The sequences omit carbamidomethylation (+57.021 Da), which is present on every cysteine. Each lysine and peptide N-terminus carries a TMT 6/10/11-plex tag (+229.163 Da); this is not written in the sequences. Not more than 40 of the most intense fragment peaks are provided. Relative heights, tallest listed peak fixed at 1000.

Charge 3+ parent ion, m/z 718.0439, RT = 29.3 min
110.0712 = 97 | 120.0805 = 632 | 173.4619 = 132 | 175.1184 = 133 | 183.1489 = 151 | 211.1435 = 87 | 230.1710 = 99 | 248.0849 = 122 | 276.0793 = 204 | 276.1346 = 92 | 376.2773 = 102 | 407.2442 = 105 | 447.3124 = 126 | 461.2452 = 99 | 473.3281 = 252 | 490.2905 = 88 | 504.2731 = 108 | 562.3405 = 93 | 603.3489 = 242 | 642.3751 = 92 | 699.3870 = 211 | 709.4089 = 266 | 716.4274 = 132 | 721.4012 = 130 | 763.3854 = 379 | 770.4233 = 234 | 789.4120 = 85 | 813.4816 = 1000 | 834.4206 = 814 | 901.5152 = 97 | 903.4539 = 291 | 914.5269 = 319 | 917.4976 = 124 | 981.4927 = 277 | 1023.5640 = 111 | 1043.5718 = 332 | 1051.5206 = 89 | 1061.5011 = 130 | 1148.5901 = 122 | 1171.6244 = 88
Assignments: 120.0805 immonium F; 175.1184 y1; 183.1489 internal PI-CO; 211.1435 internal PI; 230.1710 tag ion; 276.1346 internal FQ; 407.2442 y7 2+; 490.2905 b2; 504.2731 y4; 603.3489 y5; 699.3870 b5-CH4SO; 716.4274 y6; 763.3854 b5; 770.4233 b6-CH4SO; 813.4816 y7; 834.4206 b6; 914.5269 y8; 981.4927 b7; 1043.5718 y9; 1171.6244 y10
Call: M(+15.99)IGTDAFQETPIVEVTR 99%
Molecular formula: C91[13C]4H155N22[15N]O31S; Theoretical neutral mass: 2151.1085 Da; Precursor mass error: +0.7 ppm; Backbone bonds with an ion: 11 of 16; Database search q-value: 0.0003; Neutral mass: 2151.110 Da

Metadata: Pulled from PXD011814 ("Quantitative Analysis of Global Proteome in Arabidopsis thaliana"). Taxon: Arabidopsis thaliana. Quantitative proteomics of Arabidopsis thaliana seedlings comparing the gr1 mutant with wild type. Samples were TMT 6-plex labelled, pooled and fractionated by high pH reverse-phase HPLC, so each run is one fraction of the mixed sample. Protease: trypsin. The instrument was Q Exactive, and the fragmentation method was HCD.